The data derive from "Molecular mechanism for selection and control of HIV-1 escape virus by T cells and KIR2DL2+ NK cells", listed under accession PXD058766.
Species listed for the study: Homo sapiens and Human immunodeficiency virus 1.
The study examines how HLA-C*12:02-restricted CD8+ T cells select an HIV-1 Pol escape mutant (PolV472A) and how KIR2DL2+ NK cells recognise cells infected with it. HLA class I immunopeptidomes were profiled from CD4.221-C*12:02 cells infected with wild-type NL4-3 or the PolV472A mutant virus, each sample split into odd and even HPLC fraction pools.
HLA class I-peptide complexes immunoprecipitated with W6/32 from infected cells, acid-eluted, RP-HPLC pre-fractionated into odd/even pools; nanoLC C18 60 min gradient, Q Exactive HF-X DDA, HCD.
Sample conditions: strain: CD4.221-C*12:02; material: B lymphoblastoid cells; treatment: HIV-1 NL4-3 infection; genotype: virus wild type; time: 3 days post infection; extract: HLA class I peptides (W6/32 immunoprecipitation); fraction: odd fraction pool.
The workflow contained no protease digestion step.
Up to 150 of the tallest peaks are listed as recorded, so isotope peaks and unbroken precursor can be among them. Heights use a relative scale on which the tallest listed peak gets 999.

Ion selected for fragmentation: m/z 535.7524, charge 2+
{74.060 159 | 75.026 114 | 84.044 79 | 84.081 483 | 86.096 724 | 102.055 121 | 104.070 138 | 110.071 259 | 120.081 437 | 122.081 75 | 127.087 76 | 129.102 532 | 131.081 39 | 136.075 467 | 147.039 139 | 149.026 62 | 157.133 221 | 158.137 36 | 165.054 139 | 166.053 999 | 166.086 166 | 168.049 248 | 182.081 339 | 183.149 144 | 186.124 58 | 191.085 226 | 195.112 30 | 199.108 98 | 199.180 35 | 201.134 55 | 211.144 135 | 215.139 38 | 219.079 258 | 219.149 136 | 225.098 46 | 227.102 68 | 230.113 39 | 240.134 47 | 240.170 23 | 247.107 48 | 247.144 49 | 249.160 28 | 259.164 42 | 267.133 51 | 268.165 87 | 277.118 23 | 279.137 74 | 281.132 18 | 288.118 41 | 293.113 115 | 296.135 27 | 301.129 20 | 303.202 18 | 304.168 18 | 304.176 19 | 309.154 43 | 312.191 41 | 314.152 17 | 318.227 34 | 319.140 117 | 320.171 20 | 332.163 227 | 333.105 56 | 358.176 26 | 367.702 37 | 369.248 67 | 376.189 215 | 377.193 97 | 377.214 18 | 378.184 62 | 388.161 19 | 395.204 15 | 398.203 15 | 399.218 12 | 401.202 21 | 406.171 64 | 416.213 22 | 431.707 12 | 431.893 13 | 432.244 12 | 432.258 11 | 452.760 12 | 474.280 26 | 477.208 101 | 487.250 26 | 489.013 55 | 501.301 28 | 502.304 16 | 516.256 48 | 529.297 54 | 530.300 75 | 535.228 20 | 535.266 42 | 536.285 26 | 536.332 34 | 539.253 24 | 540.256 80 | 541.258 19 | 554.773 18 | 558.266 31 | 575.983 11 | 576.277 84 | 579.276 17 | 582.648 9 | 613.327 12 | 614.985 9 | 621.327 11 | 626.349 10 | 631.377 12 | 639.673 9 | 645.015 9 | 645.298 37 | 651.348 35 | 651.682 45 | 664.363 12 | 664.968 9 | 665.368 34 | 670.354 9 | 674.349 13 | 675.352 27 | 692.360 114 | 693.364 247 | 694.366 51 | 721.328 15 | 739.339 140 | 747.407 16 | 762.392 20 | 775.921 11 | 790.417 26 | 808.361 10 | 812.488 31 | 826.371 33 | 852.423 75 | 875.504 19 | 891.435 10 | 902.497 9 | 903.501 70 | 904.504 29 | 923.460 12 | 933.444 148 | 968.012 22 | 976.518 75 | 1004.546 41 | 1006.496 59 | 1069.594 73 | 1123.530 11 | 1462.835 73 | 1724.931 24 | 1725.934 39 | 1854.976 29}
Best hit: M[Oxidation]ALYVASHY (firm)
Error: -0.0 ppm; Explained intensity: 28%; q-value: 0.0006; Measured neutral mass: 1069.490 Da
Peak assignments: 86.096 [imm L/I], 136.075 [imm Y], 182.081 [y1], 110.071 [imm H], 219.079 [b2], 332.163 [b3], 191.085 [a2], 739.339 [y6], 319.140 [y2], 477.208 [y4], 268.165 [b3-CH4SO], 576.277 [y5], 852.423 [y7], 530.300 [b5-CH4SO], 406.171 [y3], 558.266 [y5-H2O], 296.135 [internal ASH], 301.129 [y2-H2O], 388.161 [y3-H2O], 304.168 [a3], 314.152 [b3-H2O], 395.204 [internal VASH], 721.328 [y6-H2O], 923.460 [y8]
Further peaks fit a co-eluting peptide: KSAEIYPIM[Oxidation], charge 2, m/z 534.28; its peaks: 166.053 [y1], 279.137 [y2], 376.189 [y3], 416.213 [b4], 529.297 [b5], 539.253 [y4], 692.360 [b6], 902.497 [b8]